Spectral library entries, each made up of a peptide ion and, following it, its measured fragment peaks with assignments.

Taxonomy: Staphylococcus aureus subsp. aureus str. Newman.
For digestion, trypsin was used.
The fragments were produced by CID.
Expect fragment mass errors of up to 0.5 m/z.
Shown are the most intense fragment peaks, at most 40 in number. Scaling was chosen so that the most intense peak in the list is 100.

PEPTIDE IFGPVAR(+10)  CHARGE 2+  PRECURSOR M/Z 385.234
120.10	2% [immonium F]
233.14	32% [a2]
261.14	31% [b2]
298.66	1%
318.29	4% [b3]
328.65	2%
367.26	2%
368.22	2%
370.55	1%
376.15	6% [precursor-H2O 2+]
376.91	1%
447.41	2%
452.26	5% [y4]
508.62	4%
509.36	100% [y5]
656.44	11% [y6]
P(correct): 0.98

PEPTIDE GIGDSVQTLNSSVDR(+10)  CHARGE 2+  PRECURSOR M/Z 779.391
343.21	7% [b4]
483.25	6%
486.33	12% [y4]
501.33	6% [a6]
511.29	8% [b6-H2O]
529.30	12% [b6]
573.40	33% [y5]
599.38	6% [y11-H2O 2+]
639.40	10% [b7-H2O]
648.48	5%
657.19	12%
664.74	13%
665.73	6%
685.51	23% [y13-H2O 2+]
686.40	8%
687.40	63% [y6]
694.40	23% [y13 2+]
721.50	10%
726.76	13%
740.37	15% [b8-H2O]
752.78	8%
753.48	8%
758.32	10% [b8]
761.65	40%
770.39	32% [precursor-H2O 2+]
800.50	39% [y7]
835.71	6%
853.63	17% [b9-H2O]
871.70	11% [b9]
900.57	5%
901.56	71% [y8]
967.57	6% [b10-H2O]
985.72	6% [b10]
1011.68	22% [y9-H2O]
1012.58	15%
1028.67	7%
1029.62	100% [y9]
1128.67	19% [y10]
1215.72	21% [y11]
1387.78	7% [y13]
P(correct): 0.99

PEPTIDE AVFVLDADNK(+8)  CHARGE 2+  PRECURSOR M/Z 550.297
171.00	6%
219.14	6%
247.10	6%
269.20	5% [y2]
273.05	8%
288.21	4%
318.18	32% [b3]
384.33	8% [y3]
389.30	16% [a4]
417.25	37% [b4]
455.24	9% [y4]
465.25	82% [y8 2+]
485.45	4%
502.35	7% [a5]
514.55	5%
527.84	8%
530.36	51% [b5]
532.46	19%
533.31	7%
535.50	8%
536.60	4%
538.05	14%
541.08	37% [precursor-H2O 2+]
569.42	5%
570.35	57% [y5]
644.60	6%
645.48	10% [b6]
666.50	7% [y6-NH3]
682.57	11%
683.45	94% [y6]
701.50	7%
716.63	11% [b7]
772.45	8%
780.55	6%
781.69	5%
782.53	44% [y7]
831.54	6% [b8]
887.70	8%
928.77	11%
929.61	100% [y8]
P(correct): 0.99

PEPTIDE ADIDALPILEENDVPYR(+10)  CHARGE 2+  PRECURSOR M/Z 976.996
445.29	23% [y3]
486.17	7% [b5]
571.41	6% [a6]
599.29	23% [b6]
611.31	5%
773.54	5% [y6]
809.59	4% [b8]
902.54	8% [y7]
906.11	6%
922.60	4% [b9]
924.58	6%
932.65	6% [y16-H2O 2+]
949.03	5%
959.11	12%
1029.91	6%
1031.59	18% [y8]
1038.56	6%
1039.63	10%
1058.02	5%
1078.85	8%
1107.20	5%
1138.71	7%
1139.73	5%
1144.64	10% [y9]
1178.88	8%
1207.05	9%
1235.50	4%
1271.69	8%
1336.10	12%
1336.76	8% [y11-H2O]
1338.87	4%
1339.88	5%
1353.78	7%
1354.78	100% [y11]
1355.77	4% [y11 13C]
1409.82	4% [b13]
1467.92	7% [y12]
1490.87	7% [b14-H2O]
1508.83	31% [b14]
1509.80	4% [b14 13C]
P(correct): 0.99